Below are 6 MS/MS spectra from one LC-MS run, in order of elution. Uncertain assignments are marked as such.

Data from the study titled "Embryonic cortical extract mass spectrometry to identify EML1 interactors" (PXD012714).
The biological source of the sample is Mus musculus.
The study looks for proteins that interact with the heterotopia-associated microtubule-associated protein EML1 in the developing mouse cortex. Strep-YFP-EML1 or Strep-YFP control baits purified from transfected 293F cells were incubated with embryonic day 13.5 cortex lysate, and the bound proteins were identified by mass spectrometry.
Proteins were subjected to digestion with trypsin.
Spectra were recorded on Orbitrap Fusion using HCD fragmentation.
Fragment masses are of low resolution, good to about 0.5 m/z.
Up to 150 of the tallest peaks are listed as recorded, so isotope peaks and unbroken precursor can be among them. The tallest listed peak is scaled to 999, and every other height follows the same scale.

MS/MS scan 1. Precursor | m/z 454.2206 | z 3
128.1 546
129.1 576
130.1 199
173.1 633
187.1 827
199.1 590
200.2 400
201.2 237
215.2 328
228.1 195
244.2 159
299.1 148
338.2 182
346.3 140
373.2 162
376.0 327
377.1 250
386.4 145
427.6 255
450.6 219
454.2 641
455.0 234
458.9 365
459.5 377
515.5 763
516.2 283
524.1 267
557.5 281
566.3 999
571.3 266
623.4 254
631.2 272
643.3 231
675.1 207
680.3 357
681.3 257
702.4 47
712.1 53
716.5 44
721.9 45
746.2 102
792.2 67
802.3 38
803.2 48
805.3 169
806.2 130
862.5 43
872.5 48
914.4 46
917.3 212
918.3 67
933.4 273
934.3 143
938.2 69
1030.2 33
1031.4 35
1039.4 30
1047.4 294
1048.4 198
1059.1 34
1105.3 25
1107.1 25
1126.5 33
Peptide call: unidentified

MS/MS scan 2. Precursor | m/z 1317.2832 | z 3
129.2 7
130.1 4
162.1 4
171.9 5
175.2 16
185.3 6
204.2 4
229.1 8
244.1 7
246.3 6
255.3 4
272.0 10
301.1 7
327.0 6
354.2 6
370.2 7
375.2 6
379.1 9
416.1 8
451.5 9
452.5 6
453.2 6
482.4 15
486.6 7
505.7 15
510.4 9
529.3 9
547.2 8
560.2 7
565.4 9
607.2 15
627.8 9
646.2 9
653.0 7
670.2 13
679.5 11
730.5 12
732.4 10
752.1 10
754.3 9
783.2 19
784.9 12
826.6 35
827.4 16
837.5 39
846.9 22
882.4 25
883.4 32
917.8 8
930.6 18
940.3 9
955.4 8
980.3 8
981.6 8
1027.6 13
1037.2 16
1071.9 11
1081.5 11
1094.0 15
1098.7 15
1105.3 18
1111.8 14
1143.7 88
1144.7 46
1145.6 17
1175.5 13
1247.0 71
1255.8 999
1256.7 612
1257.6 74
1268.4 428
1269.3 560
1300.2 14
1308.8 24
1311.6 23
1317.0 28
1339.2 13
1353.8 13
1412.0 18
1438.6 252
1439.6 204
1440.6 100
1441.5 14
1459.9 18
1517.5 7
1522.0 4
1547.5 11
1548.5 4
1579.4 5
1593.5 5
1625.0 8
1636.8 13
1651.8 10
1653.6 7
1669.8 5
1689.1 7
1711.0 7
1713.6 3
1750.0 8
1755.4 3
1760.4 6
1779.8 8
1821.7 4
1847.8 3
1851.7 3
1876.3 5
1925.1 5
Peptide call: not identified

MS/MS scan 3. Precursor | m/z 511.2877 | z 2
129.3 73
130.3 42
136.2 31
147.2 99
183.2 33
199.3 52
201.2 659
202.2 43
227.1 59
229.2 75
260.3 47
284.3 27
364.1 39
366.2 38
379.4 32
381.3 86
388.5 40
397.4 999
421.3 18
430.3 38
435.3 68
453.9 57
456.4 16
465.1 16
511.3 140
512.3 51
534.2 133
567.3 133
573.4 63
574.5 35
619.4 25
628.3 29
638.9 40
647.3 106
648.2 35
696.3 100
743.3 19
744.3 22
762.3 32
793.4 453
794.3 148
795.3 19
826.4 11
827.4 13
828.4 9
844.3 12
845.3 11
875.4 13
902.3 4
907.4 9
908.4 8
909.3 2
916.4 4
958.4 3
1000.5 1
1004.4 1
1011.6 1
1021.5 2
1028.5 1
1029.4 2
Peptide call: DLPEHAVLK
Chance of being right: 95%
Molecular formula: C46H76N12O14; Error: +0.4 ppm; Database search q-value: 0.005; Protein: Heterogeneous nuclear ribonucleoprotein U (Hnrnpu, Q8VEK3); Protein's organism: Mus musculus
Fragment assignments: 147.2 [y1]; 201.2 [a2]; 229.2 [b2]; 260.3 [y2]; 284.3 [y5 2+]; 397.4 [y7 2+]; 430.3 [y4]; 453.9 [y8 2+]; 567.3 [y5]; 696.3 [y6]; 744.3 [b7-H2O]; 762.3 [b7]; 793.4 [y7]; 794.3 [y7 isotope]

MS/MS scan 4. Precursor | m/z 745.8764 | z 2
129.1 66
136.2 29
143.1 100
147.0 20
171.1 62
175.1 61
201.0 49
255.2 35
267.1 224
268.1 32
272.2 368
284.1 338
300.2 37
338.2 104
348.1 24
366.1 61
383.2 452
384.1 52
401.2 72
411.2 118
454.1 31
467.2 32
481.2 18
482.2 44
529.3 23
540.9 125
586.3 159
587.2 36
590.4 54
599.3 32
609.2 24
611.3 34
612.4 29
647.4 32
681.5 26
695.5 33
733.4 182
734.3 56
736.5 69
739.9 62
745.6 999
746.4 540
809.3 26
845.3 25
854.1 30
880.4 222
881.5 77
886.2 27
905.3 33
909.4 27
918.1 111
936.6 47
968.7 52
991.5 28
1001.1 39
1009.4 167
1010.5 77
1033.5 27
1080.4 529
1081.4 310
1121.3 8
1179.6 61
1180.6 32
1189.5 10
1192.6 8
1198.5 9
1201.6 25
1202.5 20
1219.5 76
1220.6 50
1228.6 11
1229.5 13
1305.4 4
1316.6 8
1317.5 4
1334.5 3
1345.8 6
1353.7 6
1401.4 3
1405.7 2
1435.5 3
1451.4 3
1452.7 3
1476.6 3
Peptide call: not identified

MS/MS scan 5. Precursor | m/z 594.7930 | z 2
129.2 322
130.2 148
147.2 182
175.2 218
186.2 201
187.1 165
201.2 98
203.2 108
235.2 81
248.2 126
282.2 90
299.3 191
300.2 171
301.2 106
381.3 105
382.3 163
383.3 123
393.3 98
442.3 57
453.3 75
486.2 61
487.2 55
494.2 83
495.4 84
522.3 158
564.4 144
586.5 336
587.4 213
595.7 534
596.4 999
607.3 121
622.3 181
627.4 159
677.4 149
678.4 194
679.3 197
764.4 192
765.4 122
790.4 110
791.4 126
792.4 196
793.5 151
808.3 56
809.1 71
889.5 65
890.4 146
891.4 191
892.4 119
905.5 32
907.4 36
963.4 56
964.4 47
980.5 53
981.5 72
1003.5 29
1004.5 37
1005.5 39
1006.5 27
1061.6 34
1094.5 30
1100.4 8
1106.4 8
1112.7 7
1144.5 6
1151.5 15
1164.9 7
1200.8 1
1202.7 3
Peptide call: unidentified

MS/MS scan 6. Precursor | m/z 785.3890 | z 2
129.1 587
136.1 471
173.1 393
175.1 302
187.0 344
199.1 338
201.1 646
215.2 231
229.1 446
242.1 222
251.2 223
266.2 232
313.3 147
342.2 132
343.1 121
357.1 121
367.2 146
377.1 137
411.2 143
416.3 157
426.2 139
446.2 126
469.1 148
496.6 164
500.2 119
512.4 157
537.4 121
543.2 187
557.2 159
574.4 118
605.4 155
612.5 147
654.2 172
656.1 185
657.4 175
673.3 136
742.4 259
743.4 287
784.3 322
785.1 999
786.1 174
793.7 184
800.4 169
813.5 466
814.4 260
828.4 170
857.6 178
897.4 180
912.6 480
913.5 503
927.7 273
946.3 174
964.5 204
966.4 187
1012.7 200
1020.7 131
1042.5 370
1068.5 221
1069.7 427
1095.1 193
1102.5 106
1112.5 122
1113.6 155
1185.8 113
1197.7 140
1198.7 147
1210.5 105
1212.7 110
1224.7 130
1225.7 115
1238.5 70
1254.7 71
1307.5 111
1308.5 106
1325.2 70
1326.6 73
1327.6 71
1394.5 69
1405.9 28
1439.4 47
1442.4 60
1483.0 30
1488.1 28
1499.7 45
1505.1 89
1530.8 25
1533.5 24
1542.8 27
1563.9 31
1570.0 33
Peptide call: unassigned